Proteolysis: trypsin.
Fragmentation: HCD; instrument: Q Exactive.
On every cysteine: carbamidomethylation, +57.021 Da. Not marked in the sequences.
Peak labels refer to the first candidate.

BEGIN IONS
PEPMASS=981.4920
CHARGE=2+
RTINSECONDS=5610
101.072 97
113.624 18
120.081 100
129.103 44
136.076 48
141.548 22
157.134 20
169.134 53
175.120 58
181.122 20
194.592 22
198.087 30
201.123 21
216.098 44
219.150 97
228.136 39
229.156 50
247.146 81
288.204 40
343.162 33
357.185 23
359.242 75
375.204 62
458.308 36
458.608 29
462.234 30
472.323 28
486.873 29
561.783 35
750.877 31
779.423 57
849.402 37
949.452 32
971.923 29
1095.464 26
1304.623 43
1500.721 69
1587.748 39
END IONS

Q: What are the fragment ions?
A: 120.081 [imm F]; 101.072 [imm Q]; 219.150 [a2]; 247.146 [b2]; 359.242 [y3]; 1500.721 [y13]; 375.204 [b3]; 175.120 [y1]; 216.098 [QS internal]; 1304.623 [y11]; 288.204 [y2]; 1587.748 [y14]; 228.136 [VQ internal]; 849.402 [y15-H2O++]; 458.308 [y4]; 750.877 [y13++]; 198.087 [QS-H2O internal]; 462.234 [b4]; 357.185 [b3-H2O]; 201.123 [VT internal]

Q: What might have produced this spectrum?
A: FVQSPVTDDNCQIVALR (prob. 0.99)

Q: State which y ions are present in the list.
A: y1, y2, y3, y4, y11, y13 and y14.

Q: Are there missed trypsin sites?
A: It has none.